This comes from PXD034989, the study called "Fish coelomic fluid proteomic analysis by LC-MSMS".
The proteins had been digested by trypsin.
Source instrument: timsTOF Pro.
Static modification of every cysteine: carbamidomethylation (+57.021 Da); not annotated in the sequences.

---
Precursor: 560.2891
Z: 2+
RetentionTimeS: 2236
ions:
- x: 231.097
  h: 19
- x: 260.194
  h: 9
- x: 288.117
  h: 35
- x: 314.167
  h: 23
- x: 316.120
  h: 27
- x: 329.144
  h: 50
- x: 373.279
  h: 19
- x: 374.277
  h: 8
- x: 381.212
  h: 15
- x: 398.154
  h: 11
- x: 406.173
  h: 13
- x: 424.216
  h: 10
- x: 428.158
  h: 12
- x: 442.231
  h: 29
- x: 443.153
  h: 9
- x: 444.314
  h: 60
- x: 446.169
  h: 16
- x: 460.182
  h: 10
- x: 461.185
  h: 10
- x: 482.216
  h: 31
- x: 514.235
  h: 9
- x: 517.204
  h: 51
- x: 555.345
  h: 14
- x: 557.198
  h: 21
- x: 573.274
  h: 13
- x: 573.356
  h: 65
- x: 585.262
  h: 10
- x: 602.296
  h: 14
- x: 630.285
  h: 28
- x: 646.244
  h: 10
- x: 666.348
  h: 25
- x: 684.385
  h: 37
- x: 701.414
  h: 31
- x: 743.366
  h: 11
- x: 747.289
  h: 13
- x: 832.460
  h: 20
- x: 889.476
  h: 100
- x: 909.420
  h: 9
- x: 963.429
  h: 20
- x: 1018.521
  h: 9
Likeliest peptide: TEGMQEALLK
Confidence: 99%
Alternatives: nothing close
Modifications: none
Elemental formula: C47H82N12O17S
Theoretical neutral mass: 1118.5642 Da
Matched intensity: 57%
Bonds covered: 8 of 9
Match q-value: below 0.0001
Observed mass: 1118.564 Da
Order taken from the database: L9-K10
Peak identities: 889.476 y8, 573.356 y5, 444.314 y4, 329.144 internal QEA, 684.385 y6-NH3, 288.117 b3, 701.414 y6, 314.167 internal EAL, 832.460 y7, 231.097 b2, 373.279 y3, 446.169 internal EGMQ, 555.345 y5-H2O, 747.289 b7, 460.182 internal MQEA, 260.194 y2, 1018.521 y9